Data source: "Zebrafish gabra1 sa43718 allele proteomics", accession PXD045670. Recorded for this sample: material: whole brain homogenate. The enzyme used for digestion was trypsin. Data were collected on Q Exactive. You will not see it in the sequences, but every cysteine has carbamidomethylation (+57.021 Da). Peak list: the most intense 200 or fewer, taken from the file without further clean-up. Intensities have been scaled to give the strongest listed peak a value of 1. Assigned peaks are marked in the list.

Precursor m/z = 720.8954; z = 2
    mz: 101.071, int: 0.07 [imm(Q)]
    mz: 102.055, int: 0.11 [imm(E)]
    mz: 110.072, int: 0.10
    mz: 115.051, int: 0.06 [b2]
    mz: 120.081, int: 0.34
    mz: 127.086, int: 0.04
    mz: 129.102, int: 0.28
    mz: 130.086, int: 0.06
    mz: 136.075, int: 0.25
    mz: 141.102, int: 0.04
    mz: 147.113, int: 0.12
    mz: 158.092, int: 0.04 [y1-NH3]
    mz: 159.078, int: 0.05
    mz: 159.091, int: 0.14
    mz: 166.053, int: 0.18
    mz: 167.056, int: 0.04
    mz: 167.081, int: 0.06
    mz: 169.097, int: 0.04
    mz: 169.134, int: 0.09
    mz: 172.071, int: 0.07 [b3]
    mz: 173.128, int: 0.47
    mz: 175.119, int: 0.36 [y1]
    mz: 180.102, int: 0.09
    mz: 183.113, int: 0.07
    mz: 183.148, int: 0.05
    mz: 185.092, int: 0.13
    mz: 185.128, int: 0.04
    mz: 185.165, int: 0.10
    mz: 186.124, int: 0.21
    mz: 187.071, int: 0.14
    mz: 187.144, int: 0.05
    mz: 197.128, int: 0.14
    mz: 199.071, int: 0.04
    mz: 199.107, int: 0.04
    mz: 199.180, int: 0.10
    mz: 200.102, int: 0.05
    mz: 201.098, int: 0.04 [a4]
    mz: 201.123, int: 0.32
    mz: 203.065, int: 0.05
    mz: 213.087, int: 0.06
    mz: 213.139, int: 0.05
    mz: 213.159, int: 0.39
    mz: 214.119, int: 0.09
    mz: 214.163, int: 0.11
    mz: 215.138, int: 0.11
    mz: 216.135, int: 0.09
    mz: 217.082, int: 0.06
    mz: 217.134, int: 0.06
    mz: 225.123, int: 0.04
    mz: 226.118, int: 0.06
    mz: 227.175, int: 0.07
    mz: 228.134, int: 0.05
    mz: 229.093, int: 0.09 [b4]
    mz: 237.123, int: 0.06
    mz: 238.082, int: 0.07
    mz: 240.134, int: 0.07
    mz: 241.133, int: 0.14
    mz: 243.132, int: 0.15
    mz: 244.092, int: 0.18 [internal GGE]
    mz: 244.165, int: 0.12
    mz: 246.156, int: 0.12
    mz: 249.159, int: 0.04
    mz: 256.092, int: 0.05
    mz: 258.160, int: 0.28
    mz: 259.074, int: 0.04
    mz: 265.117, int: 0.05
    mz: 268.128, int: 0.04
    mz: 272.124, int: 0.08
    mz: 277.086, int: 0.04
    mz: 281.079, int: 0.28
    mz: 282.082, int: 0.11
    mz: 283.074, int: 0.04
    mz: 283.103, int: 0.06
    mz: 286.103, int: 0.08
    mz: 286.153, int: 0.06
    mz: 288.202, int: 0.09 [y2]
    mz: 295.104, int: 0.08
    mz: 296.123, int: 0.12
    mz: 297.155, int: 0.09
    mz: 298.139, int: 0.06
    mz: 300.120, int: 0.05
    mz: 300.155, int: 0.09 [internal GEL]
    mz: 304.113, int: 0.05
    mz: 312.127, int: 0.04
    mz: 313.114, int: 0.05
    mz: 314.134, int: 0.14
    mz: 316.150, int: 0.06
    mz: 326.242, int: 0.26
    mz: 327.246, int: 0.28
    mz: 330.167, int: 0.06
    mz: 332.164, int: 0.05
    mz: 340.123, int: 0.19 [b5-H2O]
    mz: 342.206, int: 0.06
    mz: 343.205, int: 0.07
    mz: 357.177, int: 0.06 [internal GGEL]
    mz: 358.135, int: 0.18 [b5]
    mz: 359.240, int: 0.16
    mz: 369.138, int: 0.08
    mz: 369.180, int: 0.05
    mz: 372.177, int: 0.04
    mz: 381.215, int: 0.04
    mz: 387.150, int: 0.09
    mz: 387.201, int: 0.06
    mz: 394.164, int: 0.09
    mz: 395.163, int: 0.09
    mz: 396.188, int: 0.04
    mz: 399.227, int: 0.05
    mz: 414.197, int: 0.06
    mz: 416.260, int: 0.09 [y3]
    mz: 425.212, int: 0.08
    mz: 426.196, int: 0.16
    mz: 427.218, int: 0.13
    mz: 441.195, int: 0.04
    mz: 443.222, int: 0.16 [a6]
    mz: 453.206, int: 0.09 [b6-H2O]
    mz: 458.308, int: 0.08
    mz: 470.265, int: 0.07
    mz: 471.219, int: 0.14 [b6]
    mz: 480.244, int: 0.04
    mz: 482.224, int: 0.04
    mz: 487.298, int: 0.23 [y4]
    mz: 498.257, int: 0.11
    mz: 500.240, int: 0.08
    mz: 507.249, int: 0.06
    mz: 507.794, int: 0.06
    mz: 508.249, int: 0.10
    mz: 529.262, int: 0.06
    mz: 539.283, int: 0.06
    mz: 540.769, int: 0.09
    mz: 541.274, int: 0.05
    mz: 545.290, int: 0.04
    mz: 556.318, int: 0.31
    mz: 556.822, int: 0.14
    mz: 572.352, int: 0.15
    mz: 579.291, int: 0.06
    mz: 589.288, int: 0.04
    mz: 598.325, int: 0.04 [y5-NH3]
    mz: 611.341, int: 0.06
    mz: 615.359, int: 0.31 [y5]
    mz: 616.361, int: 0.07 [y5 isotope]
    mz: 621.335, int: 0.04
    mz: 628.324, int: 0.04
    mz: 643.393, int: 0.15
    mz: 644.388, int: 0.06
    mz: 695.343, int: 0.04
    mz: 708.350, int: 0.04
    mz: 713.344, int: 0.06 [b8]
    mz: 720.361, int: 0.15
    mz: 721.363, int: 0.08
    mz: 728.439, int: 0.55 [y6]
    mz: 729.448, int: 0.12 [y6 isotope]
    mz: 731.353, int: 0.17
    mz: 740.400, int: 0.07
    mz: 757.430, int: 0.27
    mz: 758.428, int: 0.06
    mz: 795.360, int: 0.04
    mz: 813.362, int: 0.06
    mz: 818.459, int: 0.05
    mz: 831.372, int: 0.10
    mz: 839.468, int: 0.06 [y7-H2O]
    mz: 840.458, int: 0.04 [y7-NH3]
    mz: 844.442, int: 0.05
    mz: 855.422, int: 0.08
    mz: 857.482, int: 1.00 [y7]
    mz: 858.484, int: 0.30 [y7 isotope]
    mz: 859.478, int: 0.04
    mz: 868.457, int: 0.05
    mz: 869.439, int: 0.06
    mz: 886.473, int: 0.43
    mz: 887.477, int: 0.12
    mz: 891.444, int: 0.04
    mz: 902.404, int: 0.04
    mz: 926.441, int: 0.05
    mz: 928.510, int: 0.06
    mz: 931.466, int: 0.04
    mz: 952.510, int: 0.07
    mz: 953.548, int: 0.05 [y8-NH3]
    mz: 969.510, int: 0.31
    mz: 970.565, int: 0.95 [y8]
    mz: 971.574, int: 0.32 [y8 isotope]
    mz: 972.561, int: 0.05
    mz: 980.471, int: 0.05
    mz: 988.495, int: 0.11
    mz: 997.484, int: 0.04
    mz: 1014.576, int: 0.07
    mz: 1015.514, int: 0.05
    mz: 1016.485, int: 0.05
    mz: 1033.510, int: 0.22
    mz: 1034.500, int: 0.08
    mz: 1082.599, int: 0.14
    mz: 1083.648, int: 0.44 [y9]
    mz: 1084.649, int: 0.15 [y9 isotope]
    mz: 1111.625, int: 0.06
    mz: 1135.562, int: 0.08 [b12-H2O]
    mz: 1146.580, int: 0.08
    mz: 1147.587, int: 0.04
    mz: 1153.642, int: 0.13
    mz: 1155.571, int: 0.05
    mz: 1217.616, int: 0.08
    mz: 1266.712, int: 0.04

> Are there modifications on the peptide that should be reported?
Negative.

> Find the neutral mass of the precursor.
By the relation M = (m/z − 1.00728) × 2, M is 1439.776 Da.

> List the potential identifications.
GGGGELLELQAQLR - 99%